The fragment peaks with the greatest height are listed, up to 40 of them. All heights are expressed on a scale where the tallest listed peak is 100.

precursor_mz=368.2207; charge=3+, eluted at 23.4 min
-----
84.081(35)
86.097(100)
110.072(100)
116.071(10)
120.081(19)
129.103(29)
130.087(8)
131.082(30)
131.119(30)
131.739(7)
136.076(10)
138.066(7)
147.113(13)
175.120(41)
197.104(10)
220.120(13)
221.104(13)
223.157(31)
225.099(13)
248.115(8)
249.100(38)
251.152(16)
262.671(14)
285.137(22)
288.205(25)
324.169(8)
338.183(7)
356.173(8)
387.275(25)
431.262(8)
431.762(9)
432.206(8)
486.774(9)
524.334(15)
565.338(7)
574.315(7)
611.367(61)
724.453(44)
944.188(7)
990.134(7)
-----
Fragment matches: 86.097: L/I immonium, 110.072: H immonium, 611.367: y_5, 724.453: y_6, 175.120: y_1, 223.157: int. HL-CO, 387.275: y_3, 288.205: y_2, 251.152: int. HL, 524.334: y_4, 262.671: y_4^2+, 225.099: int. SH, 197.104: int. SH-CO, 486.774: y_8-NH3^2+, 431.762: y_7^2+ isotope, 324.169: int. SHV, 431.262: y_7^2+, 338.183: int. HLS
Leading candidate: LQHLSHVLR (confidence 99%)
Theoretical neutral mass: 1101.6407 Da; Matched intensity: 61%; Observed mass: 1101.640 Da; Residues the ladder does not order: L1-Q2

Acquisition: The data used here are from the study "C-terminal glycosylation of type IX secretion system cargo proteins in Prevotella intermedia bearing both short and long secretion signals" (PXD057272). Derived from Prevotella intermedia ATCC 25611 = DSM 20706. Sample details: strain: ATCC 25611; medium: brain-heart infusion and tryptic soy broth with hemin, vitamin K and cysteine; time: 24 h growth. Digestion was done with trypsin. What were the spectra measured on? Orbitrap Fusion Lumos.